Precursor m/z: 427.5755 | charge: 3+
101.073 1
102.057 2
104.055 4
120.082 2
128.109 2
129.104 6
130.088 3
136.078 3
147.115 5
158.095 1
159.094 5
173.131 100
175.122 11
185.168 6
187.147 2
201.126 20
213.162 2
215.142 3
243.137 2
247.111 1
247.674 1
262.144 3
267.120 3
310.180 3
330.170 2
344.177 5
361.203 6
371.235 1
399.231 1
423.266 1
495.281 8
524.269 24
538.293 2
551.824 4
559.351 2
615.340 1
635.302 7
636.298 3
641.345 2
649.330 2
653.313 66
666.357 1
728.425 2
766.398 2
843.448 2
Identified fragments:
- y1 +K, 147.115
- y2 +Y, 310.180
- y3 +I, 423.266
- y4 +D, 538.293
- y5 +Q, 666.357
- b3 +LKE, 371.235
- y1-H2O, 129.104
- y1-NH3, 130.088
- y5-NH3, 649.330
- imm Q, 101.073
- imm E, 102.057
- imm M, 104.055
- imm Y, 136.078
Best match: LKEIMQDIYK - 0.90
PTMs: none
Theoretical neutral mass: 1279.6846 Da
Error: +15.6 ppm
Explained intensity: 10%
Bonds covered: 6 of 9
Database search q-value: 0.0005
Protein: Glutamate dehydrogenase (gdhA, A0A1D2LUZ6)
Order not shown by the fragments: L1-E3, I4-M5

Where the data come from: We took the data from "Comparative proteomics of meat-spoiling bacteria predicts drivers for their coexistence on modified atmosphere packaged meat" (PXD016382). Sample details: material: bacterial cells; medium: meat simulation medium; time: exponential growth phase. Proteins were digested with trypsin. Acquired on Q Exactive HF-X with HCD.